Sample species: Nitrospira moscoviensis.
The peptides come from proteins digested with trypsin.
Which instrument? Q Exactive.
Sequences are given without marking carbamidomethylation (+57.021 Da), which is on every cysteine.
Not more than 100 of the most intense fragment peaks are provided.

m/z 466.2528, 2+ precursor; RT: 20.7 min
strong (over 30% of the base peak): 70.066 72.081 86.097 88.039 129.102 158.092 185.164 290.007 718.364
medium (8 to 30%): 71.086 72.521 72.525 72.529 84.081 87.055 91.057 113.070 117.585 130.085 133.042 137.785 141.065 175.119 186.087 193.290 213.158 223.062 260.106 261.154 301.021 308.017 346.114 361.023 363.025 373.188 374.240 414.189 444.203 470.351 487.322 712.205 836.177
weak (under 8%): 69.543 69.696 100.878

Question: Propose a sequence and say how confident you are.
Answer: NACVLINK
Chance of being right: 0.99

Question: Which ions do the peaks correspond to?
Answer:
ion	m/z
immonium V	72.081
immonium K-NH3	84.081
immonium L/I	86.097
a1	87.055
y1-H2O	129.102
y1-NH3	130.085
immonium C(cam)	133.042
a2	158.092
b2	186.087
y2	261.154
b3	346.114
int(CVL)	373.188
y3	374.240
y4	487.322

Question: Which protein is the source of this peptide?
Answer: Large ribosomal subunit protein uL14 (rplN, A0A0K2G9V3), residues 82 to 89.

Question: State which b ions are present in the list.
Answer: b2 and b3.

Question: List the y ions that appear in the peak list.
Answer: y2, y3 and y4.

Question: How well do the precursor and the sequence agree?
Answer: Using the theoretical m/z of 466.2551, one obtains an error of -5.0 ppm.